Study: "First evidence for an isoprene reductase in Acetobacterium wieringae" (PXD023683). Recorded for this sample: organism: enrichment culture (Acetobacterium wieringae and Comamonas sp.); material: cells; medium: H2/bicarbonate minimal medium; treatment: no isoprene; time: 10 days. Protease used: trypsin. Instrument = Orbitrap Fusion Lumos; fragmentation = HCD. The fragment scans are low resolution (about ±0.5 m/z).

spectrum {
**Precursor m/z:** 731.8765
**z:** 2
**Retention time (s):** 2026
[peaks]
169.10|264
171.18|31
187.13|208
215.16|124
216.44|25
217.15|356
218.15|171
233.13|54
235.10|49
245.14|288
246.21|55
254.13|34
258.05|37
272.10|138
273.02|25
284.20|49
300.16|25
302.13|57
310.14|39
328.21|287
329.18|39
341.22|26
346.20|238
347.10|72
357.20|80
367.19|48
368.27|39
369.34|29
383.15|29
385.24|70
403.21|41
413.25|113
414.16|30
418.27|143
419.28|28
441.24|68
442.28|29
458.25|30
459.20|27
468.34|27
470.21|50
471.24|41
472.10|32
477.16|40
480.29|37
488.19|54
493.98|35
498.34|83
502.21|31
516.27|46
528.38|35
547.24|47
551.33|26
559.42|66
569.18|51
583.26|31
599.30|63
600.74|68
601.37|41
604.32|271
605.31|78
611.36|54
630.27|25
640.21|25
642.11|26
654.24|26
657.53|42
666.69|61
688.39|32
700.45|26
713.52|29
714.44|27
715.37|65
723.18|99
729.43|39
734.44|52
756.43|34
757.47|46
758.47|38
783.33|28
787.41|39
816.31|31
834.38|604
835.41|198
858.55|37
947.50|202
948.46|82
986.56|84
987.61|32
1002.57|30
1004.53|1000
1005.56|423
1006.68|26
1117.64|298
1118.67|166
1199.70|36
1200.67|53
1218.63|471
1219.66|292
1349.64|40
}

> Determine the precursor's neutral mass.
It is 1461.738 Da, since (m/z − 1.00728) × 2 gives that value.

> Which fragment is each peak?
1004.53 -> y10, 834.38 -> y8, 1218.63 -> y12, 1005.56 -> y10 isotope, 217.15 -> a2, 1117.64 -> y11, 1219.66 -> y12 isotope, 245.14 -> b2, 328.21 -> b3-H2O, 604.32 -> y6, 346.20 -> b3, 947.50 -> y9, 835.41 -> y8 isotope, 218.15 -> y2, 1118.67 -> y11 isotope, 418.27 -> y4, 723.18 -> parent-H2O 2+, 986.56 -> y10-H2O, 498.34 -> b5-H2O, 948.46 -> y9 isotope, 605.31 -> y6 isotope, 441.24 -> b4-H2O, 715.37 -> y7-H2O, 611.36 -> b6-H2O, 1200.67 -> y12-H2O, 547.24 -> y5, 516.27 -> b5, 601.37 -> a6, 1349.64 -> y13, 987.61 -> y10-H2O isotope, 816.31 -> y8-H2O, 419.28 -> y4 isotope

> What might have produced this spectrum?
LMTLGLTEGEAEAK
How sure: firm